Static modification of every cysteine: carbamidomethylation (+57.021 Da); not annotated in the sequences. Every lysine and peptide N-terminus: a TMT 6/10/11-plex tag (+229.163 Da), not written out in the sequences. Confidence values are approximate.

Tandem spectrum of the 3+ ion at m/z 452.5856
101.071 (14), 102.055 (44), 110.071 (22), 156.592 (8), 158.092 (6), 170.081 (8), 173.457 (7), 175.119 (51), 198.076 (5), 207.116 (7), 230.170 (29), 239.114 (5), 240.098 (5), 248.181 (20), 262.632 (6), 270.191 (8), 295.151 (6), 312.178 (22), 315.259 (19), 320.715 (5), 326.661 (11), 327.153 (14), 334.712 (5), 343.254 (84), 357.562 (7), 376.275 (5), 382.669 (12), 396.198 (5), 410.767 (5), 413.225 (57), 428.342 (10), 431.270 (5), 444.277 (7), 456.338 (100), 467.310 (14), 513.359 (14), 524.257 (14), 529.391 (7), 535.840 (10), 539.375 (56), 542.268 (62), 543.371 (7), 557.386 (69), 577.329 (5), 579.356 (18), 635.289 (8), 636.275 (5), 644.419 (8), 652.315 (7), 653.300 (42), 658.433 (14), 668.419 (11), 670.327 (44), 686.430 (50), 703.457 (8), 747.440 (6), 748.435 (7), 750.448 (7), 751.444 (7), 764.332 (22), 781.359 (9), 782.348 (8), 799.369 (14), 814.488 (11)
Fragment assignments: y1 +R = 175.119, y2 +H = 312.178, y2++ = 156.592, y3 +T = 413.225, y3++ = 207.116, y4 +E = 542.268, y5 +Q = 670.327, y6 +E = 799.369, b1 +L = 343.254, b2 +L = 456.338, b3 +T = 557.386, b4 +E = 686.430, b5 +Q = 814.488, y1-NH3 = 158.092, y2-NH3 = 295.151, y3-NH3 = 396.198, y4-H2O = 524.257, y4-H2O++ = 262.632, y5-H2O = 652.315, y5-NH3 = 653.300, y5-H2O++ = 326.661, y5-NH3++ = 327.153, y6-H2O = 781.359, y6-NH3 = 782.348, b3-H2O = 539.375, b4-H2O = 668.419, a1 = 315.259, a2 = 428.342, a3 = 529.391, a4 = 658.433, internal TH = 239.114, immonium Q = 101.071, immonium E = 102.055, immonium H = 110.071, tag ion = 230.170
Assignment: LLTEQETHR
Match probability: 90%
Alternative assignments: none found
Monoisotopic mass: 1354.7408 Da
Intensity explained: 79%
Protein match: EF-hand calcium-binding domain-containing protein 5 (EFCAB5, A4FU69)
Protein's organism: Homo sapiens
Neutral mass: 1354.735 Da
Residues the ladder does not order: none

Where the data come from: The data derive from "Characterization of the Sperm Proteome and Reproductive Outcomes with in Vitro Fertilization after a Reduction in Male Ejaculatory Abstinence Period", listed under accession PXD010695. The origin of the sample is Homo sapiens. Recorded for this sample: material: sperm from semen; clinical group: normal. The sample was digested using trypsin. Fragmentation: HCD; instrument: Orbitrap Fusion.